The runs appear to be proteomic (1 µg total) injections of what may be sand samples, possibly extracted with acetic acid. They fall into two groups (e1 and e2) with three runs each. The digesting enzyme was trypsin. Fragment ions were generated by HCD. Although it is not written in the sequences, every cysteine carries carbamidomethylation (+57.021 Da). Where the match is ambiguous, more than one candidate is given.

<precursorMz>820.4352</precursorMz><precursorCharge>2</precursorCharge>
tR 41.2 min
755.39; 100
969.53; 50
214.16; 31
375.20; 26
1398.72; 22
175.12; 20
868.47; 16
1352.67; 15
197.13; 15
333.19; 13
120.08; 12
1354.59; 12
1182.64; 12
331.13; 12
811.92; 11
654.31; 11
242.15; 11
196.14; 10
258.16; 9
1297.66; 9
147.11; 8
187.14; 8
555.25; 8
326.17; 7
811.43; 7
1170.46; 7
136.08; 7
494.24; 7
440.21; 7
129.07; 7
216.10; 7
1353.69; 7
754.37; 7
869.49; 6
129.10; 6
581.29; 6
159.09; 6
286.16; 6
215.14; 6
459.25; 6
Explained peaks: 120.08 F immonium, 175.12 y1+, 187.14 internal IT-CO, 197.13 internal IT-H2O, 214.16 a2+, 215.14 internal IT, 242.15 b2+, 326.17 b3-NH3+, 331.13 internal TDN, 440.21 b4-H2O+, 459.25 y3+, 555.25 b5-NH3+, 654.31 b6-NH3+, 754.37 b7-H2O+, 755.39 y6+, 811.43 precursor-H2O++, 811.92 precursor-NH3++, 868.47 y7+, 969.53 y8+, 1182.64 y10+, 1297.66 y11+, 1398.72 y12+
Candidates, best first:
* QITDNVTIPAQFHR (near certain)
Theoretical neutral mass: 1638.8478 Da
Intensity explained: 70%
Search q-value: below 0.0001
Observed mass: 1638.856 Da
Order not shown by the fragments: Q1-I2, N5-V6, P9-Q11, F12-H13